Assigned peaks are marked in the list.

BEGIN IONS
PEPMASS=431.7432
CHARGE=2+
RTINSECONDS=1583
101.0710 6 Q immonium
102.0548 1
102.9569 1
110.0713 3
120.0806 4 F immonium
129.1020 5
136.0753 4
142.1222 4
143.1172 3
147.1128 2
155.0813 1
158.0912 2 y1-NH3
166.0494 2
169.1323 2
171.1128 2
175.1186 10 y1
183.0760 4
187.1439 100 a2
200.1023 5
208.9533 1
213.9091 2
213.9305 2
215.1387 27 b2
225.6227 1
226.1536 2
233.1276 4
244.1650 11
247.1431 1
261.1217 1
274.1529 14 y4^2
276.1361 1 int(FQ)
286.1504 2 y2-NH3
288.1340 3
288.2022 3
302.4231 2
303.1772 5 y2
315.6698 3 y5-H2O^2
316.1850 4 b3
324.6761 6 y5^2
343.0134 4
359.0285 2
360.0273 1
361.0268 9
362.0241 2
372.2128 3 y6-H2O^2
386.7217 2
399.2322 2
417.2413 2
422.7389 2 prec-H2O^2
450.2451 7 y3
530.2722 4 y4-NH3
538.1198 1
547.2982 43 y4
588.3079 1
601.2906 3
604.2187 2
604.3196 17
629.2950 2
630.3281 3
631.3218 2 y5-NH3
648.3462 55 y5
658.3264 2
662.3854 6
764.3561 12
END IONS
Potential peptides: {"TITPFQR": "98%"}
Formula: C39H63N11O11 | Error: +1.2 ppm | Matched intensity: 67% | Bond coverage: 5 of 6 | Source protein: Complement component C6 (C6, P13671) | Precursor neutral mass: 861.472 Da | Specificity: one end was not made by the enzyme | Residues the ladder does not order: T1-I2

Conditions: The sample is from Homo sapiens. Digestion: trypsin. Note that the data were acquired on Q Exactive HF-X with HCD fragmentation.